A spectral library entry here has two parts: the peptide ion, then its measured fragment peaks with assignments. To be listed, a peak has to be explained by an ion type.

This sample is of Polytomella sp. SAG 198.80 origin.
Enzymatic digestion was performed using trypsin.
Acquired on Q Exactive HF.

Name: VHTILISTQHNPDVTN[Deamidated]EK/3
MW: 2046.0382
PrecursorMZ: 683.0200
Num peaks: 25
110.071 12 imm(H)
129.102 8 y1-H2O
147.113 7 y1
209.140 6 a2
237.134 42 b2
258.145 17 y2-H2O
276.155 20 y2
320.173 7 b3-H2O
328.223 12 int. TIL
338.181 15 b3
391.182 16 y3
430.226 14 int. ISTQ
492.228 16 y4
528.228 18 int. PDVTN[Deamidated]
546.341 6 b5-H2O
564.349 7 b5
583.257 6 y10-NH3 2+
591.301 17 y5
613.836 11 b11-H2O 2+
677.433 8 b6
742.351 9 y13 2+
803.379 100 y7
917.420 53 y8
975.562 11 b9-H2O
1054.477 46 y9
Conf.: almost certain, 99%